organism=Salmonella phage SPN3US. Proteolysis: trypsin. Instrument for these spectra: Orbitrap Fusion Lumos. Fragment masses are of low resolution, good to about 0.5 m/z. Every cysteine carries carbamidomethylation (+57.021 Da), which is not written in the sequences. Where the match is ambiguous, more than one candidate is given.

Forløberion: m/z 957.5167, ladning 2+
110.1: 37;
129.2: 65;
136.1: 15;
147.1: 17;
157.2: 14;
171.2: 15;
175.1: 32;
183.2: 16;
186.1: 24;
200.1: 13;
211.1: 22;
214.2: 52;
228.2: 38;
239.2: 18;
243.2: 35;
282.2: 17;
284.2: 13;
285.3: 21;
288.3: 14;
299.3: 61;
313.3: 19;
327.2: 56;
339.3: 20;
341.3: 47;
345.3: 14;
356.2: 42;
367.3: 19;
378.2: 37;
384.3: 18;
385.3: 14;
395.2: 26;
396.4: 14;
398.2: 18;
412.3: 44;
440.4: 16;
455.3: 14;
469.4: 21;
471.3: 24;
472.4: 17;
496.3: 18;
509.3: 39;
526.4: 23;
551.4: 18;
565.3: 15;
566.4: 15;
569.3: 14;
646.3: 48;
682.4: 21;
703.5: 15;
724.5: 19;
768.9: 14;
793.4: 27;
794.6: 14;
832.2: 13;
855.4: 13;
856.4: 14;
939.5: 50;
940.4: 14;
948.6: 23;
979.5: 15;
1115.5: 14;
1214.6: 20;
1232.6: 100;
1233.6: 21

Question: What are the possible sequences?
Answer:
  VGGLLGGKPGVSVFHMGSSK (0.99)

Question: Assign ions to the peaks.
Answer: 110.1: Imm-H, 129.2: a2, 147.1: y1, 157.2: b2, 186.1: a3, 214.2: b3, 299.3: a4, 327.2: b4, 378.2: y4, 412.3: a5, 440.4: b5, 469.4: a6, 509.3: y5, 526.4: a7, 646.3: y6, 682.4: b8, 703.5: b15(2+), 768.9: b16(2+), 793.4: y7, 948.6: prec-18(2+), 979.5: y9, 1232.6: y12, 1233.6: y12 iso1

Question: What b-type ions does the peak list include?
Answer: b2, b3, b4, b5, b8, b15 and b16.

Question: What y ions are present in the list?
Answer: y1, y4, y5, y6, y7, y9 and y12.

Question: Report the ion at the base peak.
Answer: It is y12 at m/z 1232.6: the last 12 residues (PGVSVFHMGSSK), charge 1+.

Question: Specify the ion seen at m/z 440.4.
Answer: The peak at m/z 440.4 is the ion b5, which here means the first 5 residues (VGGLL), charge 1+.